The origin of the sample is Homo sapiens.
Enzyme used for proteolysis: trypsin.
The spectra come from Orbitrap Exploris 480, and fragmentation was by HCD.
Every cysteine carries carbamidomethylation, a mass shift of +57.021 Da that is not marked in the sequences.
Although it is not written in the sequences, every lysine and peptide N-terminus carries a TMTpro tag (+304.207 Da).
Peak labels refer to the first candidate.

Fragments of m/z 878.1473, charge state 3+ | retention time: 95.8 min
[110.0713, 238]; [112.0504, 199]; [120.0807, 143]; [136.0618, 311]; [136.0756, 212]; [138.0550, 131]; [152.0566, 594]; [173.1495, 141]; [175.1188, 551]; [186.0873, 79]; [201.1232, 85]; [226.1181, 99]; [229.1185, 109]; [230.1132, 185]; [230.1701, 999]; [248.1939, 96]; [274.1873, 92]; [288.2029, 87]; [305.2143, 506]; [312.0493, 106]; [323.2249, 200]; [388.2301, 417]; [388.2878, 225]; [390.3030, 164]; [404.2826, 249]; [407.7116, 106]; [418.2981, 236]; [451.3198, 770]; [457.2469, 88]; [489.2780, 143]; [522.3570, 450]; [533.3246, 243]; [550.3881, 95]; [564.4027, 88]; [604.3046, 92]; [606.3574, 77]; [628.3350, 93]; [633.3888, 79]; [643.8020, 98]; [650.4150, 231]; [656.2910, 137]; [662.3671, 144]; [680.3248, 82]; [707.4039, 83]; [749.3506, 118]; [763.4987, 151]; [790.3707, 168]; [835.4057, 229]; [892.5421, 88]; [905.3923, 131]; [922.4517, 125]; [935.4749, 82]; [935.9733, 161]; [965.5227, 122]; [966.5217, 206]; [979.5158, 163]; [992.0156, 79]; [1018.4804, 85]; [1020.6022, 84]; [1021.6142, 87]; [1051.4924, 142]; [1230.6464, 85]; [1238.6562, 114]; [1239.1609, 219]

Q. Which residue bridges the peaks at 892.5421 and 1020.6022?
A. The step is 128.0601; glutamine (Q) has residue mass 128.0586 and matches it.

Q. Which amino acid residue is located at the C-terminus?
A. Residue: lysine (K).

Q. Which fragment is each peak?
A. 451.3198: y1 +K | 522.3570: y2 +A | 650.4150: y3 +Q | 763.4987: y4 +L | 892.5421: y5 +E | 1020.6022: y6 +Q | 418.2981: b1 +I | 533.3246: b2 +D | 662.3671: b3 +E | 922.4517: b5 +ME | 1051.4924: b6 +E | 935.4749: b10 2+ | 992.0156: b11 2+ +L | 633.3888: y3-NH3 | 390.3030: a1 | 305.2143: tag ion | 935.9733: b10 2+ isotope | 1021.6142: y6 isotope

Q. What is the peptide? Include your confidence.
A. IDEMEEKEQELQAK
Assignment confidence: 0.99
Other contenders: n/a

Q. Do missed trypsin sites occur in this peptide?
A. Yes, 1; the enzyme did not cut after K7.

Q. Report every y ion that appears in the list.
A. y1, y2, y3, y4, y5 and y6.